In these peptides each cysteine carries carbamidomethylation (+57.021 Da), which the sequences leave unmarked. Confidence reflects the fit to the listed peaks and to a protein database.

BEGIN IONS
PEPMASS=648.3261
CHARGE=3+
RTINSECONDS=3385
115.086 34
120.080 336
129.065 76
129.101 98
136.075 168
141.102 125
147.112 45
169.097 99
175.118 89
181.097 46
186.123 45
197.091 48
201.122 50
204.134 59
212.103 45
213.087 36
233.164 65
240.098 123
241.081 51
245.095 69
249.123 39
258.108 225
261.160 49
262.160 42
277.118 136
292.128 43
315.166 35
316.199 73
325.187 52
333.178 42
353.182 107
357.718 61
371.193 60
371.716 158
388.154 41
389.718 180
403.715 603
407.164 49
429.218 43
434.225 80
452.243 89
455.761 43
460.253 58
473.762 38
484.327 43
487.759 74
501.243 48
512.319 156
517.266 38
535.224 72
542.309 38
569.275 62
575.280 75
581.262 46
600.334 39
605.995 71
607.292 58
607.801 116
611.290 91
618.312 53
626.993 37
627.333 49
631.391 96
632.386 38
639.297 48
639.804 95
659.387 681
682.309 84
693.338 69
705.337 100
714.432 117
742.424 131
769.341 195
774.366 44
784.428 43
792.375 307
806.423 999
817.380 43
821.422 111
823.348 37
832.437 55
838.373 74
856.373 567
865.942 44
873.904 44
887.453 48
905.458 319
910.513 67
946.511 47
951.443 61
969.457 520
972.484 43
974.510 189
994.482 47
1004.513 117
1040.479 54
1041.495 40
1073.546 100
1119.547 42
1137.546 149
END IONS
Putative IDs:
1) IREIFM[Oxidation]PALSSTM[Oxidation]TEGK: confident, 99%
PTMs: oxidation on M6 and oxidation on M13
Calculated monoisotopic mass: 1941.9540 Da
Share of listed intensity explained: 64%
Residues whose order the peaks leave open: I1-I4
Annotation: [(120.080, "F immonium"), (129.101, "y1-H2O+"), (141.102, "int(PA-CO)"), (147.112, "y1+"), (169.097, "int(PA)"), (186.123, "y2-H2O+"), (201.122, "int(LS)"), (204.134, "y2+"), (233.164, "int(IF-CO)"), (245.095, "int(M[Oxidation]P)"), (261.160, "int(IF)"), (315.166, "y3-H2O+"), (333.178, "y3+"), (403.715, "b6++"), (429.218, "int(M[Oxidation]PAL)"), (434.225, "y4+"), (452.243, "b7++"), (484.327, "a4+"), (487.759, "b8++"), (512.319, "b4+"), (517.266, "y5-CH4SO+"), (569.275, "y11++"), (581.262, "y5+"), (618.312, "y6-CH4SO+"), (626.993, "p-CH4SO+++"), (627.333, "p-CH4SO+++ isotope"), (631.391, "a5+"), (659.387, "b5+"), (682.309, "y6+"), (705.337, "y7-CH4SO+"), (742.424, "b6-CH4SO+"), (769.341, "y7+"), (792.375, "y8-CH4SO+"), (806.423, "b6+"), (856.373, "y8+"), (905.458, "y9-CH4SO+"), (910.513, "b8-CH4SO+"), (951.443, "y9-H2O+"), (969.457, "y9+"), (974.510, "b8+"), (1073.546, "y11-CH4SO+"), (1137.546, "y11+")]

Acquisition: Biological source: Lathyrus oleraceus. The protein sample was treated with trypsin for digestion. Data acquired on Orbitrap Eclipse.